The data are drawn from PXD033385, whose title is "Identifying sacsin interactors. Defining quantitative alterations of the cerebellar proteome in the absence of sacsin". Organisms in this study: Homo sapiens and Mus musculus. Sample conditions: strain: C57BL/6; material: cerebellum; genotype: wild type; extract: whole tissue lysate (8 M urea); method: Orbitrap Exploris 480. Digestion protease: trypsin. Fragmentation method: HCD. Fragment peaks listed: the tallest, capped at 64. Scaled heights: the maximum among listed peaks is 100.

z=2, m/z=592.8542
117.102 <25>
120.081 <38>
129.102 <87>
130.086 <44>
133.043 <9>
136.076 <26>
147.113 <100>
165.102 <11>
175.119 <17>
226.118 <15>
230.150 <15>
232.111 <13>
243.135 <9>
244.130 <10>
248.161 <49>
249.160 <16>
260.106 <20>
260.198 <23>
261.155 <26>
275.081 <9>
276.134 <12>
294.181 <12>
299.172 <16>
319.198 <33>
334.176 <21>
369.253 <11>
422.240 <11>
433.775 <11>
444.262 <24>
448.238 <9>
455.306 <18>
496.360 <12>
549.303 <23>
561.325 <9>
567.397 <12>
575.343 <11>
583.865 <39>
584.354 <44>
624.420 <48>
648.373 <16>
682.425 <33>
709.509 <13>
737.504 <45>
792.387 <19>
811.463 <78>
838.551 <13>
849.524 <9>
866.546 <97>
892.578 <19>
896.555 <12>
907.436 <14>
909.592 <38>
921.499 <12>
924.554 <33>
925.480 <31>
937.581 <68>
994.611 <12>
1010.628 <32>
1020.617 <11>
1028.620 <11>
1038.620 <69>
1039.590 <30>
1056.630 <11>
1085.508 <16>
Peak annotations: 147.113 = y1, 261.155 = y2, 567.397 = b5, 682.425 = b6, 811.463 = b7, 924.554 = b8, 129.102 = y1-18, 130.086 = y1-17, 244.130 = y2-17, 896.555 = a8
Peptide call: RALLIDELNK
Confidence in the match: 0.98
PTMs: none | Molecular formula: C52H93N15O16 | Mass error: +1.2 ppm | Cleavages seen: 5 of 9 | Protein: Anillin (Anln, Q8K298) | Order not shown by the fragments: R1-I5
Probable co-eluting peptide: RLLLQLEATK, charge 2, m/z 592.87; its peaks: 248.161 = y2, 319.198 = y3, 448.238 = y4, 496.360 = b4, 561.325 = y5, 624.420 = b5, 737.504 = b6, 866.546 = b7, 937.581 = b8